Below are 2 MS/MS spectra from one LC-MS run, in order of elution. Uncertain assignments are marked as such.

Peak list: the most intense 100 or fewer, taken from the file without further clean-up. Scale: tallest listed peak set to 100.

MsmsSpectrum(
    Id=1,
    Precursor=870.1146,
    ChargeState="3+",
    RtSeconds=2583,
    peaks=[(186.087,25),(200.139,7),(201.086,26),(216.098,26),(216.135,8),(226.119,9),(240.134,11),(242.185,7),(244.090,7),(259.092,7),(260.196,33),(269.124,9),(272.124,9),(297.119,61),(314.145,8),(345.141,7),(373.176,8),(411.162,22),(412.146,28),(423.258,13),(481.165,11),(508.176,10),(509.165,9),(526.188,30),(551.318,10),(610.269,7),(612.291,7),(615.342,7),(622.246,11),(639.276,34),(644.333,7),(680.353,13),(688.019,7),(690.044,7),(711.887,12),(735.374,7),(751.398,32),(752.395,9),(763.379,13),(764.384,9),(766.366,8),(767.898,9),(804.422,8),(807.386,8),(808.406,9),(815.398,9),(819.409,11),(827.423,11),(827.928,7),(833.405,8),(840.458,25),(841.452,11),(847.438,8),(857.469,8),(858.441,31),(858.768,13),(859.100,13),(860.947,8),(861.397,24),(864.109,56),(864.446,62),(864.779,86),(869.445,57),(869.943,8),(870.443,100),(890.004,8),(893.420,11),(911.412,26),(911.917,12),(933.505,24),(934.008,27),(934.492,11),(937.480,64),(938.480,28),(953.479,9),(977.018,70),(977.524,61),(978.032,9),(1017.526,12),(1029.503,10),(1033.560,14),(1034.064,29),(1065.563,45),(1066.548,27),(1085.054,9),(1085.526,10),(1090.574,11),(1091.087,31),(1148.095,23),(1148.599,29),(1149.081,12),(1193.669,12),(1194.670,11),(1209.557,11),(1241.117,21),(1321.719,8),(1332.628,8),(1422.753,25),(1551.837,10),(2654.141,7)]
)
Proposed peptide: QGQDNLSSVKETQKKWAEQYLK
Match confidence: 0.99
PTMs: none; Error: -2.8 ppm; Bonds covered: 19 of 21
What each peak is: 260.196 is y2; 423.258 is y3; 551.318 is y4; 680.353 is y5; 751.398 is y6; 937.480 is y7; 1065.563 is y8; 1193.669 is y9; 1321.719 is y10; 1422.753 is y11; 711.887 is y11 2+; 1551.837 is y12; 840.458 is y13 2+; 890.004 is y14 2+; 933.505 is y15 2+; 977.018 is y16 2+; 1033.560 is y17 2+; 1090.574 is y18 2+; 1148.095 is y19 2+; 186.087 is b2; 314.145 is b3; 1029.503 is b18 2+; 242.185 is y2-H2O; 767.898 is y12-NH3 2+; 297.119 is b3-NH3; 411.162 is b4-H2O; 412.146 is b4-NH3; 526.188 is b5-NH3; 639.276 is b6-NH3; 911.412 is b9-H2O; 763.379 is b14-H2O 2+; 827.423 is b15-H2O 2+; 864.109 is p-H2O 3+; 201.086 is internal AE; 216.098 is internal QD-CO; 244.090 is internal QD; 752.395 is y6 isotope; 827.928 is b15-H2O 2+ isotope; 864.446 is p-H2O 3+ isotope; 864.779 is p-H2O 3+ 2nd isotope; 934.008 is y15 2+ isotope; 938.480 is y7 isotope; 977.524 is y16 2+ isotope; 978.032 is y16 2+ 2nd isotope; 1034.064 is y17 2+ isotope; 1148.599 is y19 2+ isotope; 1194.670 is y9 isotope

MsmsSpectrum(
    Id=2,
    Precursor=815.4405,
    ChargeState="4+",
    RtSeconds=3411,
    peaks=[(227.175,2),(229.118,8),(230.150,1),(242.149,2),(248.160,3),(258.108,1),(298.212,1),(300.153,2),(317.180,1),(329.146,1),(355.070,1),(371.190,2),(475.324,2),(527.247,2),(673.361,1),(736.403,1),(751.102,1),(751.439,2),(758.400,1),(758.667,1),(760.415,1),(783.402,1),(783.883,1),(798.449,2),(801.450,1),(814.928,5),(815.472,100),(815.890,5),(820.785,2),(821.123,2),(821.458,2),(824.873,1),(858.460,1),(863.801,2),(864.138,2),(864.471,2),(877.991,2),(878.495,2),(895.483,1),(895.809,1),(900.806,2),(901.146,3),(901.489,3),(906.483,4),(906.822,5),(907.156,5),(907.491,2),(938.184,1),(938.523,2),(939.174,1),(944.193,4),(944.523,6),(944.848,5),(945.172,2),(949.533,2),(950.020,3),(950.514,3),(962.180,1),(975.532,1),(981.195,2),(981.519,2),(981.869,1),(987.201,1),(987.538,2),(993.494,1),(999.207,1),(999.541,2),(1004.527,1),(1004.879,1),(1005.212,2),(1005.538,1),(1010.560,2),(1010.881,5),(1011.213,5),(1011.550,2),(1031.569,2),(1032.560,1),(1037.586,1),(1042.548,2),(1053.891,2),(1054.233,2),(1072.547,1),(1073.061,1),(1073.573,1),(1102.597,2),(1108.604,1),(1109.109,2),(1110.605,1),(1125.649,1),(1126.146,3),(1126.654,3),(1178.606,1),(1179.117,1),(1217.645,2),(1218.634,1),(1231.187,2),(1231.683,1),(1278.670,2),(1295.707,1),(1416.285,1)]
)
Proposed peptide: VEAQLQELQVKFNEGERVRTELADKVTK picked at isotope +1
Match confidence: 0.75
Alternatives: VEAQLQ(deam)ELQVKFNEGERVRTELADKVTK, probability 0.10
What each peak is, taking the likeliest candidate: 248.160 is y2; 475.324 is y4; 801.450 is y14 2+; 820.785 is y21 3+; 863.801 is y22 3+; 906.483 is y23 3+; 944.193 is y24 3+; 1010.560 is y26 3+; 229.118 is b2; 300.153 is b3; 230.150 is y2-H2O; 329.146 is internal EAQ; 371.190 is internal LQE; 821.123 is y21 3+ isotope; 821.458 is y21 3+ 2nd isotope; 864.138 is y22 3+ isotope; 864.471 is y22 3+ 2nd isotope; 906.822 is y23 3+ isotope; 907.156 is y23 3+ 2nd isotope; 907.491 is y23 3+ 3rd isotope; 944.523 is y24 3+ isotope

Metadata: Sample from Homo sapiens. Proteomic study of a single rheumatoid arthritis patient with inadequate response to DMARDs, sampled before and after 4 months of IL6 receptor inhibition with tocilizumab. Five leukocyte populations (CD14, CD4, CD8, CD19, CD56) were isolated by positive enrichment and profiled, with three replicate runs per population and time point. Recorded for this sample: clinical group: rheumatoid arthritis; material: CD14+ monocytes; method: LC-MS/MS Q Exactive. Digest: trypsin. Fragment ions were generated by HCD.